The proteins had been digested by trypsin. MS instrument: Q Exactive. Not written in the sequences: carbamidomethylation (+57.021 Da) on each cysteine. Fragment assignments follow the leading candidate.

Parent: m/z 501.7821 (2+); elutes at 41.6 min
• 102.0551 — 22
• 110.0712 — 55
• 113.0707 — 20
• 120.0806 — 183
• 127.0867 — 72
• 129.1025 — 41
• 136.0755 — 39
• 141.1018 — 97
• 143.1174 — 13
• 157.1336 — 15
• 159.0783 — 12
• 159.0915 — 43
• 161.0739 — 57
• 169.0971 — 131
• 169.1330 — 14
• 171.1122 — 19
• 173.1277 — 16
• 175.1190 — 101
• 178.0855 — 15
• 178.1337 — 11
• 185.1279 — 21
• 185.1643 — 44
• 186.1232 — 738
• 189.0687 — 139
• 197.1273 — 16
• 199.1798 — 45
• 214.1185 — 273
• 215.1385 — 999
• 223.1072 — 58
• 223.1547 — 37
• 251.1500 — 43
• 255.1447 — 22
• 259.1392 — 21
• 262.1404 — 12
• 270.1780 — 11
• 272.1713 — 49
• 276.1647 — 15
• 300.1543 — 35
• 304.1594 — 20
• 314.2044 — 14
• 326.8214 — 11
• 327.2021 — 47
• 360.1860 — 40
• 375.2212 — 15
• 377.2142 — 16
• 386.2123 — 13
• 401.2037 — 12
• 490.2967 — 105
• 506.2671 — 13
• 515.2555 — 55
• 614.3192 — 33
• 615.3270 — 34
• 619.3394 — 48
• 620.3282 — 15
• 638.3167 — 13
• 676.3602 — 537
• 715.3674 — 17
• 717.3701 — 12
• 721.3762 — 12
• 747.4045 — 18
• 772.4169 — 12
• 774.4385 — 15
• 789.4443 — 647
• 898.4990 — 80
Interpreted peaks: {"175.1190": "y1 +R", "276.1647": "y2 +T", "377.2142": "y3 +T", "490.2967": "y4 +I", "619.3394": "y5 +E", "676.3602": "y6 +G", "789.4443": "y7 +I", "214.1185": "b2 +NV", "327.2021": "b3 +I", "259.1392": "y2-NH3", "360.1860": "y3-NH3", "772.4169": "y7-NH3", "186.1232": "a2", "143.1174": "int(IG-CO)", "171.1122": "int(IG)", "197.1273": "int(IT-H2O)", "215.1385": "int(IT)", "270.1780": "int(VIG)", "300.1543": "int(IGE)", "401.2037": "int(GEIT)", "102.0551": "imm. E"}
Best match: NVIGEITTR (confidence 0.99)
Formula: C42H75N13O15
Theoretical neutral mass: 1001.5506 Da
Error: -0.9 ppm
Intensity explained: 69%
Precursor neutral mass: 1001.550 Da